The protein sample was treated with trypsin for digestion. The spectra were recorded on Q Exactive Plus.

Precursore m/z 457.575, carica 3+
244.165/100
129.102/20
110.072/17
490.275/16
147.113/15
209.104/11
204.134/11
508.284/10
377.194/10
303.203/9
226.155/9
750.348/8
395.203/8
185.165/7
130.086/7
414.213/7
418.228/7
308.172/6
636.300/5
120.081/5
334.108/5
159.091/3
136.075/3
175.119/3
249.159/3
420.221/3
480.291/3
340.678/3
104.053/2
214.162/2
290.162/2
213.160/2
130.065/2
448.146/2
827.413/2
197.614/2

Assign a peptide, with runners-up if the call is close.
HAVSIINSMDVGK
Estimated confidence: 99%

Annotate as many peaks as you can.
immonium M 104.053
immonium H 110.072
y1-H2O 129.102
y1-NH3 130.086
y1 147.113
y2 204.134
b2 209.104
b3-H2O 290.162
y3 303.203
b3 308.172
int SMD 334.108
b4-H2O 377.194
b4 395.203
y4 418.228
int NSMD 448.146
a5 480.291
b5-H2O 490.275
b5 508.284
y6 636.300
y7 750.348

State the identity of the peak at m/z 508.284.
m/z 508.284 is assigned as b5, that is, the first 5 residues (HAVSI), charge 1+.